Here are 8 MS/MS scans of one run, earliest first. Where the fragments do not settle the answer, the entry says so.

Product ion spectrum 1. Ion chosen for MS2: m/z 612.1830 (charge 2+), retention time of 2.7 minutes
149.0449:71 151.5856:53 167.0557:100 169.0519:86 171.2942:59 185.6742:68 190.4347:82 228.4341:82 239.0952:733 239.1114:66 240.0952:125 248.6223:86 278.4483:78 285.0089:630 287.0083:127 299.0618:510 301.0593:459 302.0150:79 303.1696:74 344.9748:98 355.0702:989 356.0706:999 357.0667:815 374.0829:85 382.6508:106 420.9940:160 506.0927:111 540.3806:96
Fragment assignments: -
Top hit: no reliable match

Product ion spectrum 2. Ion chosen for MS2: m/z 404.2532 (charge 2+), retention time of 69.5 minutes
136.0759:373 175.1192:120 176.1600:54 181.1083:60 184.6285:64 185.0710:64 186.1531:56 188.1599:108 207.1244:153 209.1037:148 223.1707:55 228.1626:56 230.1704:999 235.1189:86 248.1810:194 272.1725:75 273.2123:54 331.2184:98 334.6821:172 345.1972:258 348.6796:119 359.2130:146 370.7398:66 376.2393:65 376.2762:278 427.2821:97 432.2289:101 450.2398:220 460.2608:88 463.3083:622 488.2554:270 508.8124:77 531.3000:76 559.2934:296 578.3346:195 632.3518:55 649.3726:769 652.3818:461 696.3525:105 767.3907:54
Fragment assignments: -
Top hit: no peptide assigned

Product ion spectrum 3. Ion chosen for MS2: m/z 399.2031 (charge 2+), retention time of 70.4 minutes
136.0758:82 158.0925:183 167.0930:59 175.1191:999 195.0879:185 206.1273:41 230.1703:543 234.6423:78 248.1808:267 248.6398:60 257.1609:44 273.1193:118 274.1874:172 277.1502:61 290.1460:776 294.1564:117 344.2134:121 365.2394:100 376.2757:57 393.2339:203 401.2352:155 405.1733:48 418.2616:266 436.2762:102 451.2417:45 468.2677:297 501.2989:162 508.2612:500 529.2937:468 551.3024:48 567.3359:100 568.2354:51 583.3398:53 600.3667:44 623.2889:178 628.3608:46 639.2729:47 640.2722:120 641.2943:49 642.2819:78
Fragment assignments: -
Top hit: unidentified

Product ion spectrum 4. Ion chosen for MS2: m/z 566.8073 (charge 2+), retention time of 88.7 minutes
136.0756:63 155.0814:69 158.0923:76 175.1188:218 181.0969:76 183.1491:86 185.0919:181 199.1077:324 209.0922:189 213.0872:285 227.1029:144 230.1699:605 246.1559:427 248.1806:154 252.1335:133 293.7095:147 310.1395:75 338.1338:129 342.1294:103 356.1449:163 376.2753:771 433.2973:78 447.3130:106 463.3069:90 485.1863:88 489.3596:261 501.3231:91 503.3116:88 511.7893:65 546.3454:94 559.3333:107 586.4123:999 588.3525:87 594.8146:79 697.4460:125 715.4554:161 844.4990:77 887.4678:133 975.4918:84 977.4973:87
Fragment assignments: 175.1188 = y1; 246.1559 = y2; 501.3231 = b3; 588.3525 = b4; 887.4678 = b7; 158.0923 = y1-NH3; 230.1699 = whole tag
Top hit: [TMT6plex]-TGLSSPDAR
Estimated confidence: 55%

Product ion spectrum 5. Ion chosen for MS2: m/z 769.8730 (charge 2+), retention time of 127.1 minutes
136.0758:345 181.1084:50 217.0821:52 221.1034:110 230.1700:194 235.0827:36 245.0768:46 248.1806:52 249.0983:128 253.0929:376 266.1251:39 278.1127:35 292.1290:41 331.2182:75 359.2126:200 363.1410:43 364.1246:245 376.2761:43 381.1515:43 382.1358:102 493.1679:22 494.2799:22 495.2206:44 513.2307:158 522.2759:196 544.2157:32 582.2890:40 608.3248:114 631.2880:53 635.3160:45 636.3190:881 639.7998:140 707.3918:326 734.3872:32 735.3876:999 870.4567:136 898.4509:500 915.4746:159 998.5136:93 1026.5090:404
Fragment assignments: 513.2307 = y4; 359.2126 = b1; 522.2759 = b2; 636.3190 = b3; 735.3876 = b4; 898.4509 = b5; 1026.5090 = b6; 582.2890 = b7²⁺; 639.7998 = b8²⁺; 495.2206 = y4-H2O; 631.2880 = b8-NH3²⁺; 331.2182 = a1; 494.2799 = a2; 608.3248 = a3; 707.3918 = a4; 870.4567 = a5; 998.5136 = a6; 217.0821 = DE-CO internal; 245.0768 = DE internal; 253.0929 = HD internal; 266.1251 = QH internal; 278.1127 = YN internal; 292.1290 = YQ internal; 364.1246 = HDE-H2O internal; 381.1515 = QHD internal; 382.1358 = HDE internal; 544.2157 = YQHD internal; 136.0758 = imm(Y); 230.1700 = whole tag
Top hit: [TMT6plex]-EYNVYQHDEL
Estimated confidence: 90%
Share of listed intensity explained: 89%; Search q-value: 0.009

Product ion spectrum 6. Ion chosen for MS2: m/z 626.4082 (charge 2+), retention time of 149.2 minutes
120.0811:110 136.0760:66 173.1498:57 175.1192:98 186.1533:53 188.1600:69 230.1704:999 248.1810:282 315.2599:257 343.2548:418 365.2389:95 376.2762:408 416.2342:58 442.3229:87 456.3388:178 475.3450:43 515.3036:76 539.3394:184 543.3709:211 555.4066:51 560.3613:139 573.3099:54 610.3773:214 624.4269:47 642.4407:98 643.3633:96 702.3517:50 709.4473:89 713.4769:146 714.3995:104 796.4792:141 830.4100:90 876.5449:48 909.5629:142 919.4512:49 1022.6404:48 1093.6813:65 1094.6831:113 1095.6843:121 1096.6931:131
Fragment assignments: 376.2762 = y1; 539.3394 = y2; 709.4473 = y4; 796.4792 = y5; 909.5629 = y6; 343.2548 = b1; 456.3388 = b2; 543.3709 = b3; 713.4769 = b5; 876.5449 = b6; 315.2599 = a1; 136.0760 = imm(Y); 230.1704 = whole tag
Top hit: [TMT6plex]-LLSLGYK[TMT6plex]
Estimated confidence: 30%
Lower-ranked matches: [TMT6plex]-LLSLYGK[TMT6plex] (confidence 20%)
The order of two neighbouring residues is in doubt.

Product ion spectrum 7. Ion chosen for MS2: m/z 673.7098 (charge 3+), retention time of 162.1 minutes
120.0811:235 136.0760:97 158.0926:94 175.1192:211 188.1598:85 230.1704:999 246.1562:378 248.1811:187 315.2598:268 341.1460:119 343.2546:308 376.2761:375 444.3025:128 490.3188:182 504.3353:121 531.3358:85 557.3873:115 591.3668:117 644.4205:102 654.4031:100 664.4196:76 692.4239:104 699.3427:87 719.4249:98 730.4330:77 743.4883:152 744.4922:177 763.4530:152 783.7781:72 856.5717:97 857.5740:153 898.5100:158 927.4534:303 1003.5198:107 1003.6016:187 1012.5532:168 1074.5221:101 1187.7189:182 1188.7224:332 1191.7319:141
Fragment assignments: 376.2761 = y1; 490.3188 = y2; 591.3668 = y3; 763.4530 = y5; 444.3025 = b2; 557.3873 = b3; 898.5100 = b6; 1012.5532 = b7; 654.4031 = b4-H2O; 341.1460 = PEN internal; 230.1704 = whole tag
Top hit: [TMT6plex]-TLIDPENMLATTNK[TMT6plex]
Estimated confidence: 98%
Share of listed intensity explained: 36%; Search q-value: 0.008

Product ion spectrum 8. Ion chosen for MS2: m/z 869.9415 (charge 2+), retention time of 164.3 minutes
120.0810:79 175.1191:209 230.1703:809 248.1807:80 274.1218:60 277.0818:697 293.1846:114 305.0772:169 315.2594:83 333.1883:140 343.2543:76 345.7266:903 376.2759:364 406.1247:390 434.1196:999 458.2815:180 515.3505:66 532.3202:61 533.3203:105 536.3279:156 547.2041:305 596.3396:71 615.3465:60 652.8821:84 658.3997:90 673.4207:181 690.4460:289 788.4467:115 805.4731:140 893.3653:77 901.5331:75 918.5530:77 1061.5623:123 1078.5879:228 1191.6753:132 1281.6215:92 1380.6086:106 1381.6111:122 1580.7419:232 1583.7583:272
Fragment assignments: -
Top hit: unidentified

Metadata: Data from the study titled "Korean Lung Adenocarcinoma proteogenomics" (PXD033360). Sample species: Homo sapiens. Sample conditions: material: lung tissue; clinical group: never-smoker lung adenocarcinoma without EGFR or ALK alteration; extract: tryptic peptides, high-pH reversed-phase fraction, global proteome; fraction: 7. Peptides were generated by digestion with trypsin. Tandem mass spectra were obtained on Q Exactive by means of HCD fragmentation.